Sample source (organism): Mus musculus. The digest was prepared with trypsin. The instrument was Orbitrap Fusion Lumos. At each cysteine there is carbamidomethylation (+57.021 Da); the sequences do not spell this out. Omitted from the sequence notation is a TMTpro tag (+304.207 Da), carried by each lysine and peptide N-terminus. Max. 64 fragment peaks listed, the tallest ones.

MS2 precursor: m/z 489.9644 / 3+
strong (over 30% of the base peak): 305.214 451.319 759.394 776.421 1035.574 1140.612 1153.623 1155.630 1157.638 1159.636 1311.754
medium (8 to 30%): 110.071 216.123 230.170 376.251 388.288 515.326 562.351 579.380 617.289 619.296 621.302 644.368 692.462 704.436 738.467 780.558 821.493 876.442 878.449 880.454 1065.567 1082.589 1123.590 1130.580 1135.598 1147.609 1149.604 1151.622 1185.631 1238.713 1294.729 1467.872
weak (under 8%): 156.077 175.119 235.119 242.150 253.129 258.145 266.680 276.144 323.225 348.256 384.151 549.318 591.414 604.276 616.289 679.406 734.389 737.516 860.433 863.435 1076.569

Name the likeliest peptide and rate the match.
AREDLQK
Confidence in the match: 0.99

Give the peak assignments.
ion	m/z
b4	776.421
y1	451.319
b4-NH3	759.394
intact tag	305.214
b1	376.251
precursor	1467.872
y2	579.380
y2-NH3	562.351
b2-NH3	515.326
y3	692.462
b3-NH3	644.368
a1	348.256
b2^2	266.680